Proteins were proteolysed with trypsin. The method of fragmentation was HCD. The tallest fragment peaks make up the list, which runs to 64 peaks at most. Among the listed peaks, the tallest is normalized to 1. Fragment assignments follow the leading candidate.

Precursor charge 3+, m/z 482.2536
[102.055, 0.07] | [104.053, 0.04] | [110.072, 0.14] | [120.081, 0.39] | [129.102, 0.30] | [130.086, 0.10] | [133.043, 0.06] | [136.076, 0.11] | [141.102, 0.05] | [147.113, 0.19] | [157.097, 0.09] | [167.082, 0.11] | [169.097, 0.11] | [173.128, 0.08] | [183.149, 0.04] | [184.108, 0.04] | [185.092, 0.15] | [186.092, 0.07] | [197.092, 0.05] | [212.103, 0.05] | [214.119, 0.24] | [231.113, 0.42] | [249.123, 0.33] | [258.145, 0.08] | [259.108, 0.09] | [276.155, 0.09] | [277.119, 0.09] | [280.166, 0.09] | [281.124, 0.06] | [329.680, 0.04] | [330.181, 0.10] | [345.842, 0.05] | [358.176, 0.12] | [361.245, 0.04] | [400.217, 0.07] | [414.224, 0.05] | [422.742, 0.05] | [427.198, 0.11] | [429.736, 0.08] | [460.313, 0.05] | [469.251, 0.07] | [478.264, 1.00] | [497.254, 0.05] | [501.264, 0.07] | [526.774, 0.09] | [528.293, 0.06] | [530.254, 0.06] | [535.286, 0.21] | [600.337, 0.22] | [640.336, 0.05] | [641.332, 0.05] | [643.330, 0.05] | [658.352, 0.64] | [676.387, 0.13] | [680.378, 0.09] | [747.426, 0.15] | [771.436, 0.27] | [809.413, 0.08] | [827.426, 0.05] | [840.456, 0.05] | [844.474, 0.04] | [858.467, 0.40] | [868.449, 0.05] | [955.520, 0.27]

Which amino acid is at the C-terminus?
Lysine (K).

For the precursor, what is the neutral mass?
The expression (m/z − 1.00728) × 3 evaluates to 1443.739 Da.

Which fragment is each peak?
147.113 [y1]; 276.155 [y2]; 658.352 [y5]; 329.680 [y5 2+]; 771.436 [y6]; 858.467 [y7]; 429.736 [y7 2+]; 955.520 [y8]; 478.264 [y8 2+]; 535.286 [y9 2+]; 277.119 [b2]; 129.102 [y1-H2O]; 130.086 [y1-NH3]; 258.145 [y2-H2O]; 640.336 [y5-H2O]; 840.456 [y7-H2O]; 526.774 [y9-NH3 2+]; 259.108 [b2-H2O]; 358.176 [b3-H2O]; 102.055 [a1]; 249.123 [a2]; 157.097 [int PS-CO]; 167.082 [int PS-H2O]; 184.108 [int NP-CO]; 185.092 [int PS]; 212.103 [int NP]; 214.119 [int VN]; 120.081 [imm(F)]

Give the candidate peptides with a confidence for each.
{"EFVNPSLPREEK": "99%"}